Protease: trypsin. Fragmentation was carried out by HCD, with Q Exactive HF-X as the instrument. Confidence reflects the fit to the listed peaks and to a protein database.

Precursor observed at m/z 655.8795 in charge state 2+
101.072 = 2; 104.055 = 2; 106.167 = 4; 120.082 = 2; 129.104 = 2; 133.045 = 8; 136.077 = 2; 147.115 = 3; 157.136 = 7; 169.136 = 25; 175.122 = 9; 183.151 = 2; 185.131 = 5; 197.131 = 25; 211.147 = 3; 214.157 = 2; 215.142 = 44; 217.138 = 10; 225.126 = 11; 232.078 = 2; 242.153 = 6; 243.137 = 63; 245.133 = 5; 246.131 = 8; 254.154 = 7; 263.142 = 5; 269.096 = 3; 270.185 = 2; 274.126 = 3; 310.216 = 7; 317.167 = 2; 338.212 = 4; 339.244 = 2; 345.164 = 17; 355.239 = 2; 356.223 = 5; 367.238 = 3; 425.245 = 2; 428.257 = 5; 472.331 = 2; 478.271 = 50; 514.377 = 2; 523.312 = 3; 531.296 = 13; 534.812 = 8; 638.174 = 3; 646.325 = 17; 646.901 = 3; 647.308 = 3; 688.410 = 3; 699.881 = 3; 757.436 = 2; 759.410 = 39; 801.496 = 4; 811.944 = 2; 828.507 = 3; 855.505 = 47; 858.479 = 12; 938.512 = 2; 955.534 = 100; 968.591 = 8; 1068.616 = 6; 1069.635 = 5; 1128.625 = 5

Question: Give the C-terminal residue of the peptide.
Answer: That is arginine (R).

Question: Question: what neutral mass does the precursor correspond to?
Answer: The m/z less the proton mass (1.00728), all multiplied by 2, is 1309.744 Da.

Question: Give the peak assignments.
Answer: {"175.12": "y1 +R", "531.30": "y4 +NLE", "646.33": "y5 +D", "759.41": "y6 +I", "858.48": "y7 +V", "955.53": "y8 +P", "478.27": "y8^2", "1068.62": "y9 +L", "534.81": "y9^2", "243.14": "b2 +EL", "356.22": "b3 +L", "938.51": "y8-NH3", "225.13": "b2-H2O", "338.21": "b3-H2O", "215.14": "a2", "169.14": "int PV-CO", "183.15": "int LP-CO", "197.13": "int PV", "211.15": "int LP", "310.22": "int LPV", "425.25": "int PVID"}

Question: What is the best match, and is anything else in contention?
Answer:
1. ELLPVIDNLER - 99%